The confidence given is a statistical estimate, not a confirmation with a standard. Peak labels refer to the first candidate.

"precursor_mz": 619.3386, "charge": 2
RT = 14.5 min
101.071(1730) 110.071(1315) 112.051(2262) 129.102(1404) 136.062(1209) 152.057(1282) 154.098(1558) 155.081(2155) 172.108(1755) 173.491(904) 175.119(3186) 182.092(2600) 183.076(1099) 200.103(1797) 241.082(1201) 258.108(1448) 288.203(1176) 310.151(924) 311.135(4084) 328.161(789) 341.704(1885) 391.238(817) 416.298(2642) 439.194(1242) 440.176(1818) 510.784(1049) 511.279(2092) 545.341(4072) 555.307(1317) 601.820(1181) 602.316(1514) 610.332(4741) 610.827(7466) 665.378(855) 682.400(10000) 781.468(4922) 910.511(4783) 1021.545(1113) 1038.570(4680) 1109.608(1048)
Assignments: y1 +R at 175.119; y2 +L at 288.203; y3 +K at 416.298; y4 +E at 545.341; y5 +H at 682.400; y5^2 at 341.704; y6 +V at 781.468; y6^2 at 391.238; y7 +E at 910.511; y8 +Q at 1038.570; y9 +A at 1109.608; y9^2 at 555.307; b2 +QA at 200.103; b3 +Q at 328.161; y5-NH3 at 665.378; y8-NH3 at 1021.545; y8-H2O^2 at 510.784; y8-NH3^2 at 511.279; b2-H2O at 182.092; b2-NH3 at 183.076; b3-H2O at 310.151; b3-NH3 at 311.135; b4-H2O at 439.194; b4-NH3 at 440.176; a1 at 101.071; a2 at 172.108; precursor-H2O^2 at 610.332; precursor-NH3^2 at 610.827; internal-QE at 258.108; H immonium at 110.071
Call: QAQEVHEKLR 99%
Modifications: none
Matched intensity: 84%
Backbone bonds with an ion: 9 of 9
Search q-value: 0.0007
Source protein: Triosephosphate isomerase (TPI1, P60174)
Location: 181-190
Neutral mass: 1236.663 Da
Specificity: one end was not made by the enzyme
Residues whose order the peaks leave open: none

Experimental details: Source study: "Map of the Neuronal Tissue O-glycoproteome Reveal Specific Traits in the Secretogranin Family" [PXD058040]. Sample from Homo sapiens. Sample details: strain: SH-SY5Y; material: conditioned culture medium (secretome); genotype: wild type; medium: serum-free RPMI. The peptides result from digestion with trypsin. Spectra from Orbitrap Fusion, fragmentation method HCD.